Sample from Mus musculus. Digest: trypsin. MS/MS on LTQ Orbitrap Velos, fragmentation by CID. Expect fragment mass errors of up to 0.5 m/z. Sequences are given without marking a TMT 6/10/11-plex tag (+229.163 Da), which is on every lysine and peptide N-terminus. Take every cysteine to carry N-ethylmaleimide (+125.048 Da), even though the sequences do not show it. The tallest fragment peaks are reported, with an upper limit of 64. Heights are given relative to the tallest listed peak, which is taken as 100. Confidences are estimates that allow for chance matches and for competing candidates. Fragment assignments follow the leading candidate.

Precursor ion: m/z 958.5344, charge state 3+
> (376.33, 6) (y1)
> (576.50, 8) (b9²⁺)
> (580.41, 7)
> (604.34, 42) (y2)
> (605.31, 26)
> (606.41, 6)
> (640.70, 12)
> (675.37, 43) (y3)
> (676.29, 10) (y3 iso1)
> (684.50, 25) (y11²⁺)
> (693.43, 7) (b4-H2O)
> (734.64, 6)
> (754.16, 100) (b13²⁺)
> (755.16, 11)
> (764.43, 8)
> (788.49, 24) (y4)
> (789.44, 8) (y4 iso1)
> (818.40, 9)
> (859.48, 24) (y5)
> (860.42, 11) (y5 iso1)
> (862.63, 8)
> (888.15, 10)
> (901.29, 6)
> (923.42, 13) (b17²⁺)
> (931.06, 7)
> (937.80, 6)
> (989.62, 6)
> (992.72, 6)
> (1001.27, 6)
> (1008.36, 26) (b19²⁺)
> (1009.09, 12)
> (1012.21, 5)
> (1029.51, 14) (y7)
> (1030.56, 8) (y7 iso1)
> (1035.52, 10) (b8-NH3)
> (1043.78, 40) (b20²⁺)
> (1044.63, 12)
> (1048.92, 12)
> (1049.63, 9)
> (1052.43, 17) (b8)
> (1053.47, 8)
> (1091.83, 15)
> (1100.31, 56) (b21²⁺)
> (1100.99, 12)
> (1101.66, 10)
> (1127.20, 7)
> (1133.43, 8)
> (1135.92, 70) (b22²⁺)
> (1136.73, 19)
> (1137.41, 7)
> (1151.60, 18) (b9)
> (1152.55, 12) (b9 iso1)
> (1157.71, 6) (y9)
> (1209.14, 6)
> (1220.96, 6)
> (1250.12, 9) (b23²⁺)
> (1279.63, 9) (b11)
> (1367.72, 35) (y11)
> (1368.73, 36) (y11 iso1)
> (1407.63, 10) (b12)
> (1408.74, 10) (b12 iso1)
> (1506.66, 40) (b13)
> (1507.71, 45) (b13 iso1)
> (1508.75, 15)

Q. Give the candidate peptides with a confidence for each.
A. NFYGGNGIVGAQVPLGAGIALACK [99%]

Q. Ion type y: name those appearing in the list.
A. y1, y2, y3, y4, y5, y7, y9 and y11.